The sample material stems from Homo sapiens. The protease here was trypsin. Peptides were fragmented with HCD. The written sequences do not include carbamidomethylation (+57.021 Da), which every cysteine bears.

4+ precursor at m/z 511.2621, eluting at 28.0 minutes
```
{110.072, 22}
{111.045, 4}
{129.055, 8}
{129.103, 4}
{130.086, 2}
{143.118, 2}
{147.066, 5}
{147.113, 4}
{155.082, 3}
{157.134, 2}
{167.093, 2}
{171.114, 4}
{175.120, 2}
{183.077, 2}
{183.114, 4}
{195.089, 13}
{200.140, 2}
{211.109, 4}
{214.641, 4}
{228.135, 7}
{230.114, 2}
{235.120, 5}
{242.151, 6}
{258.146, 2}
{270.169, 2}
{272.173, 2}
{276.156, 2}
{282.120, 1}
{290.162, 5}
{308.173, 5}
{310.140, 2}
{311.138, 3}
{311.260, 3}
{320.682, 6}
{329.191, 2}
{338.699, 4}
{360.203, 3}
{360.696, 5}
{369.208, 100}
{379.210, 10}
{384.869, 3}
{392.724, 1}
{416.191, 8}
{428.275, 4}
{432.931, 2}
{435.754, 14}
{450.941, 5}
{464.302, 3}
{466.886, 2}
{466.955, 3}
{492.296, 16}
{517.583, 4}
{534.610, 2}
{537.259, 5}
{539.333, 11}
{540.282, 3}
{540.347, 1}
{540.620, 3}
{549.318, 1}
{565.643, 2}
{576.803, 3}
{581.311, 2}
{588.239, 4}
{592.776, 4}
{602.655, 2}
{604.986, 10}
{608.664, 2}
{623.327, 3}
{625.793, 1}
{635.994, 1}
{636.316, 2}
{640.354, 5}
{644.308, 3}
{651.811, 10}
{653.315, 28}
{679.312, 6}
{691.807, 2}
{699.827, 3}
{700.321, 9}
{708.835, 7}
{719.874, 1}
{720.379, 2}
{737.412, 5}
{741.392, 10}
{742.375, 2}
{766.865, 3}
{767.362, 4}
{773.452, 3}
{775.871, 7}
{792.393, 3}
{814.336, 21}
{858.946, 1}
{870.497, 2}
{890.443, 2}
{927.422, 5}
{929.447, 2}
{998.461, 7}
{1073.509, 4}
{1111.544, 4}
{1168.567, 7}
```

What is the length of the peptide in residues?
Its length is 19 residues.

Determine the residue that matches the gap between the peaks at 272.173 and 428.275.
gap=156.102; residue=arginine (R); residue mass=156.101

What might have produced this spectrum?
HGLALPEGDGSRDPPDRPR (99%)

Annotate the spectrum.
110.07 imm H; 143.12 int. GL-CO; 167.09 a2; 171.11 int. GL; 175.12 y1; 195.09 b2; 214.64 y3^2+; 242.15 int. GLA; 272.17 y2; 290.16 b3-H2O; 308.17 b3; 310.14 int. DPP; 320.68 y5^2+; 360.20 y6-H2O^2+; 360.70 y6-NH3^2+; 369.21 y6^2+; 379.21 b4; 384.87 y10^3+; 416.19 int. DGSR; 428.28 y3; 464.30 a5; 492.30 b5; 517.58 y14^3+; 576.80 y10^2+; 623.33 y5-NH3; 640.35 y5; 644.31 b13-H2O^2+; 653.32 b13^2+; 720.38 y6-NH3; 737.41 y6; 766.87 y14-H2O^2+; 767.36 y14-NH3^2+; 775.87 y14^2+; 890.44 b9; 929.45 b10-H2O